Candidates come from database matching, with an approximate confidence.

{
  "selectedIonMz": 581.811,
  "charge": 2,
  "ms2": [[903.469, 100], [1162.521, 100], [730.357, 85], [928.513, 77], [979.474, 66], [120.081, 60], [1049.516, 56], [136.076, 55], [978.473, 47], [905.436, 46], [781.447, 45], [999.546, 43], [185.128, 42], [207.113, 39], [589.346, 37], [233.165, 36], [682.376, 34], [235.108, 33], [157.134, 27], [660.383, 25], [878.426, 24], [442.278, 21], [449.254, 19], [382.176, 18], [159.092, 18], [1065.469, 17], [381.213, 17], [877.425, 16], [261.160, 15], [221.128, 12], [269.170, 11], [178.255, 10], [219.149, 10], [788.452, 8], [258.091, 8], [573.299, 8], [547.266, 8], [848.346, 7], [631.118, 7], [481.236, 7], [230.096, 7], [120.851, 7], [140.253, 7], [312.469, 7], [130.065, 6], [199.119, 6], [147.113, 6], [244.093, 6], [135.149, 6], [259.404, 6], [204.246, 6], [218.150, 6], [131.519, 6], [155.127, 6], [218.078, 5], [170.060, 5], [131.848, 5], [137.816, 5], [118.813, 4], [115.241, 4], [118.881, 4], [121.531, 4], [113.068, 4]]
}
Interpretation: YAFVNWINK(+8.01)
Posterior probability: 0.99
Modified residues: a heavy SILAC label on K9
Elemental formula: C51[13C]6H79N11[15N]2O13
Cleavages seen: 6 of 8
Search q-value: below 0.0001
Marked peaks:
- imm. F, 120.08
- imm. Y, 136.08
- y1+, 155.13
- imm. W, 159.09
- a2+, 207.11
- b2+, 235.11
- y2+, 269.17
- b3+, 382.18
- internal FVNW, 547.27
- precursor-NH3++, 573.30
- y5+, 682.38
- y6+, 781.45
- b7-NH3+, 877.43
- y7+, 928.51
- y8+, 999.55

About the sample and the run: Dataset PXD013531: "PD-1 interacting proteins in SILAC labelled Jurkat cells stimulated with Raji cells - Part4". This sample is of Homo sapiens origin. The sample was digested using trypsin. Acquired on Orbitrap Fusion Lumos. Fragment m/z values are singly charged equivalents where a charge could be assigned, and as recorded otherwise.